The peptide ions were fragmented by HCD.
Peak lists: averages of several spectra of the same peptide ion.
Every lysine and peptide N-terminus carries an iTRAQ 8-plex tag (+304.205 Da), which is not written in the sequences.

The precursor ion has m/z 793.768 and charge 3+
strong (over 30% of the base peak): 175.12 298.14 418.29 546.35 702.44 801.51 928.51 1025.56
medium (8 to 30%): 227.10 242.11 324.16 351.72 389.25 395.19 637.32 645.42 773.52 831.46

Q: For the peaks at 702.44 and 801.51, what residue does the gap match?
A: The separation is 99.07, consistent with valine (V) at residue mass 99.07.

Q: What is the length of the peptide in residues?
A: Number of residues: 19.

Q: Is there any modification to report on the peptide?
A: Yes, oxidation on M10.

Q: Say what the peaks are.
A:
1025.56 → y9
702.44 → b4
546.35 → b2
418.29 → b1
801.51 → b5
928.51 → y8
175.12 → y1
298.14 → int. PEA
645.42 → b3
227.10 → int. PE
831.46 → y7
637.32 → y11(2+)
389.25 → y3
324.16 → int. PPE
773.52 → a5
395.19 → int. PPEA

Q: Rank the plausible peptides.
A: IQVGVFSATM[+15.9949]PPEALEITR
Assignment confidence: 0.99
Other contenders: none close